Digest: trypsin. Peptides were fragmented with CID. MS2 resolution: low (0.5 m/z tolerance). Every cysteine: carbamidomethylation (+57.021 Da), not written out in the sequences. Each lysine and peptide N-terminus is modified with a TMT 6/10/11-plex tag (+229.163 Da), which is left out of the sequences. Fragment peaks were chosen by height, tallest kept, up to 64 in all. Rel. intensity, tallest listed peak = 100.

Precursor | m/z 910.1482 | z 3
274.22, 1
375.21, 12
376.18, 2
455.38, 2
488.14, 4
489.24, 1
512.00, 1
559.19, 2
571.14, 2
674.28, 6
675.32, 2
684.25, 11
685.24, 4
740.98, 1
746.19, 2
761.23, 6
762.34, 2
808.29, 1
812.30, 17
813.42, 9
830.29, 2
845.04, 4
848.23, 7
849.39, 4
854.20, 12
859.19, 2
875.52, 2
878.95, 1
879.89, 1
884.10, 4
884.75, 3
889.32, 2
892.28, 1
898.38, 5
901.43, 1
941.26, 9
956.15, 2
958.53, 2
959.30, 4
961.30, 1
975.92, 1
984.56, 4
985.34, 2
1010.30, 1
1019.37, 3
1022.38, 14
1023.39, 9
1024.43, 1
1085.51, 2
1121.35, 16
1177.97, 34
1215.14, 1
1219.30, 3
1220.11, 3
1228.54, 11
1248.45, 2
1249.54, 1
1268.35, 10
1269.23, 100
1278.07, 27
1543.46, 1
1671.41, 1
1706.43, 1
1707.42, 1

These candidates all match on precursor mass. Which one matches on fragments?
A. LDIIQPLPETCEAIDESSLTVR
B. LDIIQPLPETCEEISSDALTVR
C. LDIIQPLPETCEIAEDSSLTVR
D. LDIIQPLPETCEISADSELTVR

Answer: B

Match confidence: 0.99
Explained peaks: 375.21: y3+, 488.14: y4+, 674.28: y6+, 761.23: y7+, 848.23: y8+, 854.20: y15++, 959.30: y17++, 684.25: b4+, 812.30: b5+, 1022.38: b7+, 1248.45: b9+, 884.75: b13++, 941.26: b14++, 984.56: b15++, 1085.51: b17++, 1121.35: b18++, 1177.97: b19++, 1228.54: b20++, 1278.07: b21++, 1268.35: b21-H2O++, 376.18: y3+ M+1, 489.24: y4+ M+1, 675.32: y6+ M+1, 685.24: b4+ M+1, 762.34: y7+ M+1, 813.42: b5+ M+1, 849.39: y8+ M+1, 1023.39: b7+ M+1, 1249.54: b9+ M+1